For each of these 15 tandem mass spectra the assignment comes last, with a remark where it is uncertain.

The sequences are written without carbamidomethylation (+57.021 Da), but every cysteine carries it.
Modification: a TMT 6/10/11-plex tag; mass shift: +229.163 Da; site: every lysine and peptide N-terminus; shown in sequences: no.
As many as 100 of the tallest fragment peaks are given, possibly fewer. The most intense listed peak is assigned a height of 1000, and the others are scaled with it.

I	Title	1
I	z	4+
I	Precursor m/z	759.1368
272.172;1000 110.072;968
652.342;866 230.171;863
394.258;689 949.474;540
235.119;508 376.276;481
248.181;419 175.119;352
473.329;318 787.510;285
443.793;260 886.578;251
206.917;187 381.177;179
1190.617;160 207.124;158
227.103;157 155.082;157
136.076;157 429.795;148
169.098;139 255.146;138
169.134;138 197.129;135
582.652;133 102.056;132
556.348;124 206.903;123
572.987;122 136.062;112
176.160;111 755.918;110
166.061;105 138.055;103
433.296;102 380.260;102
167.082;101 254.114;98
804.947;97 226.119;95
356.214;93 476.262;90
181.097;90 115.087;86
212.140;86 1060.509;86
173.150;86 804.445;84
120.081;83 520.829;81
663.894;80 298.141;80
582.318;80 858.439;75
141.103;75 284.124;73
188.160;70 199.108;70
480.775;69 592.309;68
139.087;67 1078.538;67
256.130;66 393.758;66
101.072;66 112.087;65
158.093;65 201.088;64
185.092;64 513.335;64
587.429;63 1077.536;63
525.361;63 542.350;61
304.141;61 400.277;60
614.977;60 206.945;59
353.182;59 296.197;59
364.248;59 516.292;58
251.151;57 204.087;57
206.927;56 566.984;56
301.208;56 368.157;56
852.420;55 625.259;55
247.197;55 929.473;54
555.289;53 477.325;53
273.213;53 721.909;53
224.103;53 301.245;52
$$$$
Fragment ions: 272.172 y2, 110.072 imm(H), 652.342 y6, 230.171 intact tag, 394.258 b3(2+), 949.474 y9, 235.119 PH internal, 175.119 y1, 787.510 b3, 443.793 b4(2+), 886.578 b4, 381.177 EPPG internal, 1190.617 y11, 207.124 PH-CO internal, 227.103 EP internal, 155.082 PG internal, 169.098 PA internal, 255.146 y2-NH3, 169.134 VP-CO internal, 197.129 VP internal, 102.056 imm(E), 556.348 b7(2+), 755.918 b12-H3PO4(2+), 804.947 b13-H3PO4(2+)+i, 226.119 QP internal, 476.262 PHLQ internal, 1060.509 y10-NH3, 804.445 b13-H3PO4(2+), 520.829 b6(2+), 663.894 b10(2+), 298.141 PAE internal, 141.103 PA-CO internal, 284.124 PGE internal, 199.108 EP-CO internal, 1078.538 y10+i, 101.072 imm(Q), 112.087 imm(R-NH3), 158.093 y1-NH3, 201.088 AE internal, 587.429 b1, 1077.536 y10, 614.977 b14(3+), 251.151 HL internal, 852.420 y8, 555.289 y5
Top hit: KAEVPGATGGDS[Phospho]PHLQPAEPPGEPR selected as M+1 (good, 95%)
Explained intensity: 65%

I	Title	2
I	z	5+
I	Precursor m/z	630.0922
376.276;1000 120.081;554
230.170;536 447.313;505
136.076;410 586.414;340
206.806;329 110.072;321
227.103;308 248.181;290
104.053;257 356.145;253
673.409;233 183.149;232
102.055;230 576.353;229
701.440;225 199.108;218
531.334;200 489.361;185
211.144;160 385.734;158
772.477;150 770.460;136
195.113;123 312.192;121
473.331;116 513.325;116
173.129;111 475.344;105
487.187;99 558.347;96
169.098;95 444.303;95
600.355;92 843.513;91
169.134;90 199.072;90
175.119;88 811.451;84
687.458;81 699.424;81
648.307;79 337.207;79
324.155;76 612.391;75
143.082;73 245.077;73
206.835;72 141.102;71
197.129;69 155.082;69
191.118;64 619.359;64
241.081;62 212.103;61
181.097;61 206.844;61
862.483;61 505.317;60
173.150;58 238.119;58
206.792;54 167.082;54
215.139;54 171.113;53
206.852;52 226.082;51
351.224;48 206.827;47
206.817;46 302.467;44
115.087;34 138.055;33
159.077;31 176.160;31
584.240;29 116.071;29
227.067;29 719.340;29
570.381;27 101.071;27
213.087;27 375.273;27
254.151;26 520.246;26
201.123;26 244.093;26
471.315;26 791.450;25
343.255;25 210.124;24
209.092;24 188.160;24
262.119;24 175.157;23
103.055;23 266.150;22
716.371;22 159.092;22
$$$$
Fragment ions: no assignments
Top hit: unassigned

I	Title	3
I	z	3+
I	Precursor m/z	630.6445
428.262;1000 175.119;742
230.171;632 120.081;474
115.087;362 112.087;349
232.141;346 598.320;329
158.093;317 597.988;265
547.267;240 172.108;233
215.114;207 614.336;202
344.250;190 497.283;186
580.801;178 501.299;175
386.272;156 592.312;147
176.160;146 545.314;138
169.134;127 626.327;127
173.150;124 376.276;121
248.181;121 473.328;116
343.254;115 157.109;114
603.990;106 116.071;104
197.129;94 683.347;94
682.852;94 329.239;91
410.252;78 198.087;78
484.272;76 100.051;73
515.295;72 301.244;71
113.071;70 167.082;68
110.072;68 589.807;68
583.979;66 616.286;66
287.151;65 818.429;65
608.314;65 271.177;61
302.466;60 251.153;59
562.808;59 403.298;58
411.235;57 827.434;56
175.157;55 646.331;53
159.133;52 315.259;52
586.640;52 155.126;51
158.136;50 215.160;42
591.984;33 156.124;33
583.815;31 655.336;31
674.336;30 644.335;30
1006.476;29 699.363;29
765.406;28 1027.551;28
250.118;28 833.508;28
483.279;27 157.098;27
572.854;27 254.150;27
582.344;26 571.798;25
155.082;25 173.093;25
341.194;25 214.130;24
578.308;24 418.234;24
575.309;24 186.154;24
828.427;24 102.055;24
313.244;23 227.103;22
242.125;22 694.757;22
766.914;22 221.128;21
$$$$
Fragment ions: 428.262 y4, 175.119 y1, 230.171 intact tag, 120.081 imm(F), 112.087 imm(R-NH3), 232.141 y2, 598.320 b3-NH3, 158.093 y1-NH3, 597.988 parent-H3PO4(3+), 215.114 y2-NH3, 497.283 y5-H3PO4, 501.299 b2, 386.272 b1, 169.134 PV-CO internal, 626.327 y6-H3PO4, 157.109 y1-H2O, 197.129 PV internal, 683.347 b9-H3PO4(2+)+i, 682.852 b9-H3PO4(2+), 410.252 y4-H2O, 484.272 b2-NH3, 251.153 b2(2+), 411.235 y4-NH3, 646.331 y11-H3PO4(2+), 583.815 b7(2+), 699.363 b4-NH3, 157.098 VG internal, 254.150 PVG internal, 214.130 y2-H2O, 575.309 b7-NH3(2+), 102.055 imm(E)
Top hit: RDNTFFRES[Phospho]PVGR (firm, 98%)
Explained intensity: 56%

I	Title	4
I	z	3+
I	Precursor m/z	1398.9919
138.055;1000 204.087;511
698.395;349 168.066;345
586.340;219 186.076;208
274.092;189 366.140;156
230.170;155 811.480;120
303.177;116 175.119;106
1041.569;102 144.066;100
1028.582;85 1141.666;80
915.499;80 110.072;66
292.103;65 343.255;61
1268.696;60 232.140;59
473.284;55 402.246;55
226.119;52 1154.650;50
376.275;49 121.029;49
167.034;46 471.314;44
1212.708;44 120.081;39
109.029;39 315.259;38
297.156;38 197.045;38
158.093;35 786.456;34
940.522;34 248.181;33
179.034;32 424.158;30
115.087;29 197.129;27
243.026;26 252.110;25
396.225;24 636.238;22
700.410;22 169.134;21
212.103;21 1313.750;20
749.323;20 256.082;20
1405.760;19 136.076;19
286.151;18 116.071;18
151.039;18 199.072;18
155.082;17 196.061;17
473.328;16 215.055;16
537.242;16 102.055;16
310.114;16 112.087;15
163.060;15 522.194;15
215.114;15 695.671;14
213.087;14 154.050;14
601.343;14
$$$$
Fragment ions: no assignments
Top hit: not identified

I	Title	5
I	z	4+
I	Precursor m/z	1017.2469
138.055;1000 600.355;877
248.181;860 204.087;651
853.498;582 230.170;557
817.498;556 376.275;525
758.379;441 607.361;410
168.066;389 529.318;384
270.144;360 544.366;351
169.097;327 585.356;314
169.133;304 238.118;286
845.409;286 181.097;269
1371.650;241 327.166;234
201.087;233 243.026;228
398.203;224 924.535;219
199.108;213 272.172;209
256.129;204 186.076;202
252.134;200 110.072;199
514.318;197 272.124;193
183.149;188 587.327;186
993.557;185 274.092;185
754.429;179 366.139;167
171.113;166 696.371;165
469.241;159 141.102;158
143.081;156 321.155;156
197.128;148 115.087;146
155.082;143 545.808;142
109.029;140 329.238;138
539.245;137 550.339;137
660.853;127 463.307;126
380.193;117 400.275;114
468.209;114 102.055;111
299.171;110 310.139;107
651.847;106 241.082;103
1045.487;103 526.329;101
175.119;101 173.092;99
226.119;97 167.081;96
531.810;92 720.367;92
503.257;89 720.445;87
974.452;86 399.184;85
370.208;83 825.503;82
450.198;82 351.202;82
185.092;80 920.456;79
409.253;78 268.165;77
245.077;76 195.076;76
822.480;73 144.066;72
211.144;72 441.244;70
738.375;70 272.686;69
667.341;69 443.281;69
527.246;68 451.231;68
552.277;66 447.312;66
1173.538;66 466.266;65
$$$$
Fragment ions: no assignments
Top hit: none found

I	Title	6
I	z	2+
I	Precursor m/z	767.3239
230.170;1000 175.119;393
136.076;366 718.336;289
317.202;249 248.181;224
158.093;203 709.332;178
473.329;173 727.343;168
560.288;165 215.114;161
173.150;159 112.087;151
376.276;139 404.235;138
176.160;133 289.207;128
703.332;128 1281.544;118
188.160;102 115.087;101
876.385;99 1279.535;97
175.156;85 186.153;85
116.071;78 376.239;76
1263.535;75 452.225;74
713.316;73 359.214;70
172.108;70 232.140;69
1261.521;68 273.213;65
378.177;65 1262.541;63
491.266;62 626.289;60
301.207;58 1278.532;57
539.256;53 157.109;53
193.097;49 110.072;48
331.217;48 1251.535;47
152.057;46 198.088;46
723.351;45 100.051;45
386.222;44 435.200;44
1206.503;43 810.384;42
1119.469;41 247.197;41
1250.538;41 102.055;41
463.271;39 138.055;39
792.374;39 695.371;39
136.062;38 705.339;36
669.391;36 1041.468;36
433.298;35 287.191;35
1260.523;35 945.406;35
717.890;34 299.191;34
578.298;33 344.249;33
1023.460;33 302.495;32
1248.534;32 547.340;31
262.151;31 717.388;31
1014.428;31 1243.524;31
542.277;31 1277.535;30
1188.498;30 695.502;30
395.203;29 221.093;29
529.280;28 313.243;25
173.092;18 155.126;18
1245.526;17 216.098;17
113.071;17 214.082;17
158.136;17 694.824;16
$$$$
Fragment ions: 230.170 intact tag, 175.119 y1, 136.076 imm(Y), 718.336 parent-H3PO4(2+), 317.202 b1, 158.093 y1-NH3, 560.288 b4-H3PO4, 215.114 y2-NH3, 112.087 imm(R-NH3), 404.235 b2, 289.207 a1, 876.385 y8, 376.239 a2, 452.225 y4, 713.316 y7, 232.140 y2, 378.177 y3-NH3, 491.266 b3, 626.289 y6, 539.256 y5, 157.109 y1-H2O, 723.351 b5-H3PO4, 386.222 b2-H2O, 435.200 y4-NH3, 810.384 b6-H3PO4, 1119.469 y11-H3PO4, 463.271 a3, 1041.468 b9-H3PO4, 945.406 y9-H3PO4, 395.203 y3
Top hit: SSSS[Phospho]YSSSGYGR (good, 95%)
Explained intensity: 51%

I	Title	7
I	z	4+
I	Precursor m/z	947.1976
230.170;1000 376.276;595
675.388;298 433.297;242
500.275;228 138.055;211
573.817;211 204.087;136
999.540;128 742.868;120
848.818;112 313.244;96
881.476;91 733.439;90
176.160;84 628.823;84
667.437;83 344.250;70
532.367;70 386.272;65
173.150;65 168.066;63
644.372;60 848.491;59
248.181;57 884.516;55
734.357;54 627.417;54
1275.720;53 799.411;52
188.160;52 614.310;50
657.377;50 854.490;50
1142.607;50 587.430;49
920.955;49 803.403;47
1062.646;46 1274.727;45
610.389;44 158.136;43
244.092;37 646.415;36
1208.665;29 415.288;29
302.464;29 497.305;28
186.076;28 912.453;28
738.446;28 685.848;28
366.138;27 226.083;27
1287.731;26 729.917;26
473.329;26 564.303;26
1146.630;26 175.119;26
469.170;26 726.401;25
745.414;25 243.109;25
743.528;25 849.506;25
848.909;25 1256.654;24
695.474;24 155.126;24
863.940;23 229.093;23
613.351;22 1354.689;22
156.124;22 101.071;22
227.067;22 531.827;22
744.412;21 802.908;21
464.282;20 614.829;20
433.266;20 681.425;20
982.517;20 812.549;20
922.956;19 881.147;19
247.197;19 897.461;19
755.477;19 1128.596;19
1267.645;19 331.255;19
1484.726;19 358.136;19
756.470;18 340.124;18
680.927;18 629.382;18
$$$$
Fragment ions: no assignments
Top hit: no reliable match

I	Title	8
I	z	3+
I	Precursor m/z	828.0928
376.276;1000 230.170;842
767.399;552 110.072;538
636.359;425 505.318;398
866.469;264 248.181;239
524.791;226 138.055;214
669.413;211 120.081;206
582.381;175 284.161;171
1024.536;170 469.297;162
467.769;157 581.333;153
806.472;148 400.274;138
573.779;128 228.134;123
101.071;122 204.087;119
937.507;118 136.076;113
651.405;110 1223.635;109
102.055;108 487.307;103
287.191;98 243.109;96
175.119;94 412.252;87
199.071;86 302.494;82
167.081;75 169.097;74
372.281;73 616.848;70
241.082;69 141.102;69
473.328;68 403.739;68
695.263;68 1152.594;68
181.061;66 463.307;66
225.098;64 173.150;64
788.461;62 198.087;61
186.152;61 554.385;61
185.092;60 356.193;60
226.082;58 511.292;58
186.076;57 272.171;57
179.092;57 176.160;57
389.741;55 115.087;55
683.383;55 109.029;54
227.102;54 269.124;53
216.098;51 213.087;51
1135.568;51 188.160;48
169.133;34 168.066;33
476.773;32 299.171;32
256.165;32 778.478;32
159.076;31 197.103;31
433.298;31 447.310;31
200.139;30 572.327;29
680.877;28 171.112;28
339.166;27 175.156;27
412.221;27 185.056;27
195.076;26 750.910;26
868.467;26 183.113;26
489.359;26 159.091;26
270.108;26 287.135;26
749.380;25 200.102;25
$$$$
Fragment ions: 376.276 y1, 230.170 intact tag, 110.072 imm(H), 636.359 y3, 505.318 y2, 866.469 y5, 524.791 b8-H3PO4(2+), 669.413 b5-H3PO4, 582.381 b4-H3PO4, 1024.536 y7, 469.297 b3-H3PO4, 467.769 b7-H3PO4(2+), 581.333 b9-H3PO4(2+), 806.472 b6-H3PO4, 400.274 b2, 573.779 b8(2+), 228.134 NL internal, 101.071 imm(Q), 937.507 y6, 1223.635 y9, 102.055 imm(E), 487.307 y2-H2O, 287.191 b1, 243.109 QN internal, 372.281 a2, 616.848 b10-H3PO4(2+), 403.739 b6-H3PO4(2+), 1152.594 y8, 225.098 SH internal, 198.087 QS-H2O internal, 356.193 QNL internal, 269.124 AQS-H2O internal, 216.098 QS internal, 1135.568 y8-NH3, 299.171 NLA internal, 159.076 SA internal, 197.103 SH-CO internal, 200.139 NL-CO internal, 680.877 b11-H3PO4(2+), 171.112 AV internal, 287.135 AQS internal, 749.380 b5-H2O, 200.102 AQ internal
Top hit: GIS[Phospho]LSHQNLAQSAVMMEK (fair, 70%); or GISLS[Phospho]HQNLAQSAVMMEK (speculative, 30%)
Same sequence; the site is what is uncertain.

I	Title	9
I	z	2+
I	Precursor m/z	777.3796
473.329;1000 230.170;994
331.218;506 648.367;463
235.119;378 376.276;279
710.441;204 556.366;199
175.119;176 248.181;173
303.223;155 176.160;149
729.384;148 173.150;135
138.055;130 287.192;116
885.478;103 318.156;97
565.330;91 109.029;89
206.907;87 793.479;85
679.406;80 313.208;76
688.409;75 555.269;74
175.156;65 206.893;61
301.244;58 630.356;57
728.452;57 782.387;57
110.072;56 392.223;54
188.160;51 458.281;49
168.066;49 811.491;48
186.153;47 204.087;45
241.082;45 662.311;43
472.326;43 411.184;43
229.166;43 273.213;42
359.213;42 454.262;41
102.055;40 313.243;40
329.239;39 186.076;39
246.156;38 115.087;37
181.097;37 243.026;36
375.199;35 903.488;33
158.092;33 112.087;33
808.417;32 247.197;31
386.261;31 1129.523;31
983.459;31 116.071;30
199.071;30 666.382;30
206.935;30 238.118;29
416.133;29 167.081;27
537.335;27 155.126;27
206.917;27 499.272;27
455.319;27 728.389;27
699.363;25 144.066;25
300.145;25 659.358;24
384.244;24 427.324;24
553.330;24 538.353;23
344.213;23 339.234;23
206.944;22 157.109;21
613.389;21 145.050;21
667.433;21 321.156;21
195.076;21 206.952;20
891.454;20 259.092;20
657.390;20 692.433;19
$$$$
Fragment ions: 473.329 y2, 230.170 intact tag, 331.218 b1, 648.367 b4-H3PO4, 376.276 y1, 710.441 y5-H3PO4, 556.366 y3-H3PO4, 303.223 a1, 565.330 b3, 110.072 imm(H), 808.417 y5, 983.459 b7-H3PO4, 416.133 PHT[Phospho] internal, 537.335 a3, 455.319 y2-H2O, 728.389 parent-H3PO4(2+), 613.389 y4-H3PO4, 891.454 y6-H3PO4
Top hit: TPHT[Phospho]PGT[Phospho]PK (firm, 98%)
Explained intensity: 48%

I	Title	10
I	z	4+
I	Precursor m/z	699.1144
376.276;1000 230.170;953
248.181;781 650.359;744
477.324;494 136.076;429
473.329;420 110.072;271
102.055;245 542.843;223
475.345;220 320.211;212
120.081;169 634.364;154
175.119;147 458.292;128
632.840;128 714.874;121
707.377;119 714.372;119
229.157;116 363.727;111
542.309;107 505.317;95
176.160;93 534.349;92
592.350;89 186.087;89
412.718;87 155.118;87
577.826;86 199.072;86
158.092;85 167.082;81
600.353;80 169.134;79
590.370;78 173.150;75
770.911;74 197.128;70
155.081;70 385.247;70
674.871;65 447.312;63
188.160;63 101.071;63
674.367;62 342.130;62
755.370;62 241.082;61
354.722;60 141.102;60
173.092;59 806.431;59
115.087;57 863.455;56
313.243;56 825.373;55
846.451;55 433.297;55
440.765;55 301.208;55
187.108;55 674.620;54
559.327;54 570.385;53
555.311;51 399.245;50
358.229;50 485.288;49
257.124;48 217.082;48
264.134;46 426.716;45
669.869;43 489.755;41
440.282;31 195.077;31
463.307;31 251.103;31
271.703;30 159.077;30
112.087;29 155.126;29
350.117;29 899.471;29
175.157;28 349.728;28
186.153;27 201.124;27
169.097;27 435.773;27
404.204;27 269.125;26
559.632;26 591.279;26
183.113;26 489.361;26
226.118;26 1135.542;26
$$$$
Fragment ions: no assignments
Top hit: no peptide assigned

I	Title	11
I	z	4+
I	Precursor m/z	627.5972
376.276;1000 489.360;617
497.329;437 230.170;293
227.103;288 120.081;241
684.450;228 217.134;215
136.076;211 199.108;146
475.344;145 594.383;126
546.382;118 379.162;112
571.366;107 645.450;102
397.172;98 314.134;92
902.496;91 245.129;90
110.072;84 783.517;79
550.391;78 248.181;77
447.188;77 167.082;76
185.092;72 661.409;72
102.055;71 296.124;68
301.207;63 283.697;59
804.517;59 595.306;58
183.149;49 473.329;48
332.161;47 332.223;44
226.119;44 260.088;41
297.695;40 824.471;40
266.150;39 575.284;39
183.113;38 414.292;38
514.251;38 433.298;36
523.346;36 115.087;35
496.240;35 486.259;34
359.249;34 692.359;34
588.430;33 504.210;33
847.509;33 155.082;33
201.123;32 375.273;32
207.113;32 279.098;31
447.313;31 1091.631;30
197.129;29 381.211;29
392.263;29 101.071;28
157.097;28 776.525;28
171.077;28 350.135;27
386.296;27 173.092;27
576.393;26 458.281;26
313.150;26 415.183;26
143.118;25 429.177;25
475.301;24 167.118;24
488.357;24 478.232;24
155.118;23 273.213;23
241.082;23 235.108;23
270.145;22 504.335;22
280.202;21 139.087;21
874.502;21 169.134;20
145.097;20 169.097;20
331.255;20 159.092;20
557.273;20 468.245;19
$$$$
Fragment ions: 376.276 y1, 489.360 y2, 497.329 b3-H3PO4, 230.170 intact tag, 120.081 imm(F), 594.383 b4-H3PO4, 645.450 y4, 314.134 PES internal, 902.496 b6, 447.188 PFSN[Deamidated] internal, 102.055 imm(E), 296.124 PES-H2O internal, 301.207 b1, 804.517 b6-H3PO4, 595.306 b3, 332.161 PFS internal, 260.088 SN[Deamidated]G internal, 414.292 b2, 514.251 PESTV internal, 359.249 y1-NH3, 692.359 b4, 588.430 y3, 504.210 PFSN[Deamidated]G internal, 847.509 y6, 1091.631 y8, 350.135 FSN[Deamidated] internal, 386.296 a2, 415.183 PEST internal, 273.213 a1, 874.502 a6
Top hit: AIT[Phospho]PPLPESTVPFSN[Deamidated]GVLK selected as M+1 (good, 90%)
Explained intensity: 50%

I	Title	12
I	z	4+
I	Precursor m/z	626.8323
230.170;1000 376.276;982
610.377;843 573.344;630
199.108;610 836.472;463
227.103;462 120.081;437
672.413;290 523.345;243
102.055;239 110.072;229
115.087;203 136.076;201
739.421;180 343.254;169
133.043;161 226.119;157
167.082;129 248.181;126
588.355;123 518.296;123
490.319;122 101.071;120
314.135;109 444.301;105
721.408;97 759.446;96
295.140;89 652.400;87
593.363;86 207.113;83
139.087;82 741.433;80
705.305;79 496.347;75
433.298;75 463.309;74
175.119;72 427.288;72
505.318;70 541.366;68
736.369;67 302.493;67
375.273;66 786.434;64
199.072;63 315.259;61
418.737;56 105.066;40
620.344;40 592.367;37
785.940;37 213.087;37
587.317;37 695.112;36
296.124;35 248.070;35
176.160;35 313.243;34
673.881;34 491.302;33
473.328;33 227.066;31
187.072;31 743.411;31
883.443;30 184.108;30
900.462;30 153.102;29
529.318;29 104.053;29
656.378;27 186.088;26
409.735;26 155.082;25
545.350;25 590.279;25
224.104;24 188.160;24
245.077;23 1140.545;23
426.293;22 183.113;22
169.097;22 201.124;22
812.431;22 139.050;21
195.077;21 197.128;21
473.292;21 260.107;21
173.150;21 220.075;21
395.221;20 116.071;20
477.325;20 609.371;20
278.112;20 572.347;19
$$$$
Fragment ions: 230.170 intact tag, 376.276 y1, 610.377 y3, 573.344 b3, 199.108 PE-CO internal, 836.472 y5, 227.103 PE internal, 120.081 imm(F), 672.413 b4, 523.345 y2, 102.055 imm(E), 739.421 y4, 343.254 b1, 133.043 imm(C(cam)), 226.119 PQ internal, 518.296 CK internal, 101.071 imm(Q), 314.135 PES internal, 444.301 b2, 721.408 y4-H2O, 759.446 b5, 741.433 b5-H2O, 786.434 b10-H3PO4(2+)+i, 315.259 a1, 418.737 y5(2+), 592.367 y3-H2O, 785.940 b10-H3PO4(2+), 296.124 PES-H2O internal, 248.070 SC internal, 409.735 y5-H2O(2+), 545.350 a3, 426.293 b2-H2O, 220.075 SC-CO internal
Top hit: ITEVSCKS[Phospho]PQPESFK (good, 95%)
Explained intensity: 69%

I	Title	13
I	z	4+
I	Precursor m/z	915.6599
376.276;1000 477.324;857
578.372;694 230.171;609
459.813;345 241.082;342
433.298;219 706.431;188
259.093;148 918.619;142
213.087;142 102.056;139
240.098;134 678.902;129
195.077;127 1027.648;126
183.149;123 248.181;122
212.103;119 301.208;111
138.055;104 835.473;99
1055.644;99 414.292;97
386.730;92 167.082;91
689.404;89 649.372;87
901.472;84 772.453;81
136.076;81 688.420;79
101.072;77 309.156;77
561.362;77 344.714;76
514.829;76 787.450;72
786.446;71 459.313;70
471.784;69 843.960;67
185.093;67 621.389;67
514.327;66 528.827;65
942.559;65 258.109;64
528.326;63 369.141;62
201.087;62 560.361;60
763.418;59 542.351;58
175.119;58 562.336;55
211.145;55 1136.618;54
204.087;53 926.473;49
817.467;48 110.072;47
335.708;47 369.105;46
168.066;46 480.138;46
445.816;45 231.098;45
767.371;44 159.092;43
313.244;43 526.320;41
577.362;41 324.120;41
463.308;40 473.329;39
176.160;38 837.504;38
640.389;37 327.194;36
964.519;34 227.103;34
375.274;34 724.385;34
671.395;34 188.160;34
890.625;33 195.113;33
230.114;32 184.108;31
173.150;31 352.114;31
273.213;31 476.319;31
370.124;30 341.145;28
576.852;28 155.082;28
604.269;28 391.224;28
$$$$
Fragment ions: no assignments
Top hit: no confident match

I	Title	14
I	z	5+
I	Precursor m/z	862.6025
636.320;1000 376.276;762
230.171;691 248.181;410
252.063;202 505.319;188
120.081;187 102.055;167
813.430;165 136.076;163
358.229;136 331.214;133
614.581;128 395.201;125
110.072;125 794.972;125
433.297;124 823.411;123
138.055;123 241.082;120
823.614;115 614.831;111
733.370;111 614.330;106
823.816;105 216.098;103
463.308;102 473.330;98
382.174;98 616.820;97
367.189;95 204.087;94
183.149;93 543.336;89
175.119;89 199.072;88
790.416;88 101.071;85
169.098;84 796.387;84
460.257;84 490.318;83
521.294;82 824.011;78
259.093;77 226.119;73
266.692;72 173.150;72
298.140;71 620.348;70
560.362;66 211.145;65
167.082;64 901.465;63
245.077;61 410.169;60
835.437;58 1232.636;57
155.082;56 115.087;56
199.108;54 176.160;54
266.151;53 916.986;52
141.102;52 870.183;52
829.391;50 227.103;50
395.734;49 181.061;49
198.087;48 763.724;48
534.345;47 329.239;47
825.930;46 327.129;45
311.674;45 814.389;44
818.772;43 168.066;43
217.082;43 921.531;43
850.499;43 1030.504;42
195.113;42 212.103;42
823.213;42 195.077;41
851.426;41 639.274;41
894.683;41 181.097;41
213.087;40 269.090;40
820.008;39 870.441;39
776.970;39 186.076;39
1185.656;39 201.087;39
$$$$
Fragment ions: no assignments
Top hit: no confident match

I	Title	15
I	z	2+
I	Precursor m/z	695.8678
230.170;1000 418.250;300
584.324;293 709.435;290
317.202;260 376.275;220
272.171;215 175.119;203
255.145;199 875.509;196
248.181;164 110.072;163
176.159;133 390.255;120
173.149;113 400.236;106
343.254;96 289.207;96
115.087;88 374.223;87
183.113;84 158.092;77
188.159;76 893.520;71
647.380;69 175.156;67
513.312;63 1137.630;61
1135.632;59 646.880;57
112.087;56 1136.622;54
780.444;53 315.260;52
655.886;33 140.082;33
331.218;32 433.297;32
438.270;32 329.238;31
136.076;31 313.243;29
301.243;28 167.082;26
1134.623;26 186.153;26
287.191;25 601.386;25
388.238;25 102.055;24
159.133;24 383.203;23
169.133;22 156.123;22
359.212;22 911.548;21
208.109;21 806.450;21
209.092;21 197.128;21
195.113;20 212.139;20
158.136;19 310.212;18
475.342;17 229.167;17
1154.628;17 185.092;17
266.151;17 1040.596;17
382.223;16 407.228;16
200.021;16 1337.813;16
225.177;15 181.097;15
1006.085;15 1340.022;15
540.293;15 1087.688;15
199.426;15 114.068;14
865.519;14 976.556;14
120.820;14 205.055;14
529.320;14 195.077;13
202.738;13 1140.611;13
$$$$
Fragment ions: 230.170 intact tag, 418.250 b2, 584.324 b4-H3PO4, 709.435 y6, 317.202 b1, 272.171 y2, 175.119 y1, 255.145 y2-NH3, 875.509 y8-H3PO4, 390.255 a2, 289.207 a1, 158.092 y1-NH3, 647.380 parent-H3PO4(2+)+i, 513.312 y4, 646.880 parent-H3PO4(2+), 112.087 imm(R-NH3), 780.444 b6-H3PO4, 438.270 PVLQ internal, 383.203 y3-NH3, 169.133 PV-CO internal, 197.128 PV internal, 310.212 PVL internal, 382.223 y3-H2O, 976.556 y9-H3PO4
Top hit: STPS[Phospho]PVLQPR (firm, 99%)
Explained intensity: 58%

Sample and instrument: Species sampled: Homo sapiens. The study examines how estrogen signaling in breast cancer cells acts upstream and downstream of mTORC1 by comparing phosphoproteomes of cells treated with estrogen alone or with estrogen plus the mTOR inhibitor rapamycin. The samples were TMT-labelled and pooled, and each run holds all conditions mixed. The peptides were measured on Q Exactive.